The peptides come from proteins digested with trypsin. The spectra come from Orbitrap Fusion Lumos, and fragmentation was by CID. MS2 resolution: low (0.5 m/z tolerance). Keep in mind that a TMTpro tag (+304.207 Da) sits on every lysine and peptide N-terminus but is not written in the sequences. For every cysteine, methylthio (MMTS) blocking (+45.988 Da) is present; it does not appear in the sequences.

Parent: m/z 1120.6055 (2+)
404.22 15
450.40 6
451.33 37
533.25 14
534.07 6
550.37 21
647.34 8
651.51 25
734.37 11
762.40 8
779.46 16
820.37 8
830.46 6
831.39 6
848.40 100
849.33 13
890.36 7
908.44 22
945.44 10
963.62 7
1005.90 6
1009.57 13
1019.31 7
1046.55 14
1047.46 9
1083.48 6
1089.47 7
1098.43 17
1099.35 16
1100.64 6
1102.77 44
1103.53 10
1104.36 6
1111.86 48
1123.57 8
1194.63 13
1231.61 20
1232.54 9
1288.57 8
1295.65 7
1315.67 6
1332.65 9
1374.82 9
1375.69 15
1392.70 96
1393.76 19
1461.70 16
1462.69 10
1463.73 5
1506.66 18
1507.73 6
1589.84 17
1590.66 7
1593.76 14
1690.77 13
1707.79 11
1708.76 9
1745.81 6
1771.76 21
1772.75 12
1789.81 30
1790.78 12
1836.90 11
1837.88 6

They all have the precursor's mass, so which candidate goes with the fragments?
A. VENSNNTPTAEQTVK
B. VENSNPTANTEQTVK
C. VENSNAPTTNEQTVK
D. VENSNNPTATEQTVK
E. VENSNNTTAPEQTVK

It's B: VENSNPTANTEQTVK. Matched b and y ion counts: 20 for A, 27 for B, 21 for C, 22 for D and 21 for E.

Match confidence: 99%
Peak labels: 451.33 -> y1, 550.37 -> y2, 651.51 -> y3, 779.46 -> y4, 908.44 -> y5, 1009.57 -> y6, 1123.57 -> y7, 1194.63 -> y8, 1295.65 -> y9, 1392.70 -> y10, 1506.66 -> y11, 1593.76 -> y12, 1707.79 -> y13, 1836.90 -> y14, 404.22 -> b1, 533.25 -> b2, 647.34 -> b3, 734.37 -> b4, 848.40 -> b5, 945.44 -> b6, 1046.55 -> b7, 1231.61 -> b9, 1332.65 -> b10, 1461.70 -> b11, 1589.84 -> b12, 1690.77 -> b13, 1789.81 -> b14, 762.40 -> y4-NH3, 890.36 -> y5-H2O, 1375.69 -> y10-NH3, 830.46 -> b5-H2O, 1100.64 -> b8-NH3, 1315.67 -> b10-NH3, 1771.76 -> b14-H2O, 820.37 -> a5, 1089.47 -> a8, 1111.86 -> parent-H2O(2+), 534.07 -> b2 M+1, 849.33 -> b5 M+1, 1047.46 -> b7 M+1, 1232.54 -> b9 M+1, 1393.76 -> y10 M+1, 1462.69 -> b11 M+1, 1507.73 -> y11 M+1, 1590.66 -> b12 M+1, 1708.76 -> y13 M+1, 1772.75 -> b14-H2O M+1, 1790.78 -> b14 M+1, 1837.88 -> y14 M+1